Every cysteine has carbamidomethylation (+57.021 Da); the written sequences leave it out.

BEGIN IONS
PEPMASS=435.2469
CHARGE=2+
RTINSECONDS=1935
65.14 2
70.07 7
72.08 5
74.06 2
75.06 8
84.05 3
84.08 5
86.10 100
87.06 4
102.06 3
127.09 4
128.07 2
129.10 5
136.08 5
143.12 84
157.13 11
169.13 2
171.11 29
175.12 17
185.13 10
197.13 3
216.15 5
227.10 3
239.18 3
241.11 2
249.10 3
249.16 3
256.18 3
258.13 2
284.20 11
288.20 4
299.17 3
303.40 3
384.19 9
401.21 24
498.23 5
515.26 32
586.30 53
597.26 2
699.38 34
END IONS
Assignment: GILANPER
ID confidence: confident, 99%
PTMs: none; Elemental formula: C37H64N12O12; Bond coverage: 5 of 7; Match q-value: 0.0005; Neutral mass: 868.479 Da; Stretches of unproven order: G1-I2, P6-E7
Fragment annotation:
imm P: 70.07
imm E-H2O: 84.05
imm L/I: 86.10
imm N: 87.06
imm E: 102.06
a2: 143.12
LA-CO internal: 157.13
b2: 171.11
y1: 175.12
LA internal: 185.13
PE internal: 227.10
y4++: 258.13
b3: 284.20
LAN internal: 299.17
y3-NH3: 384.19
y3: 401.21
y4-NH3: 498.23
y4: 515.26
y5: 586.30
y6: 699.38

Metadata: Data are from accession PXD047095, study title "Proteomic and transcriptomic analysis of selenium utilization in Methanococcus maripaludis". The sample was obtained from Methanococcus maripaludis. The study asks which genes and proteins of the methanogenic archaeon Methanococcus maripaludis respond to selenium supply. Five replicate cultures grown with selenite (culture 0) were serially passaged eight times in selenium-free medium (cultures 1 to 8), and the proteome and transcriptome of selenium-adequate and selenium-depleted cells were compared. Selenium sources and putative transporter mutants were further tested with a reporter strain. Conditions of this sample: strain: JJ (DSM 2067); genome: CP026606; material: cells; medium: McSe medium. For digestion, trypsin was used. Tandem mass spectra were obtained on Q Exactive by means of HCD fragmentation.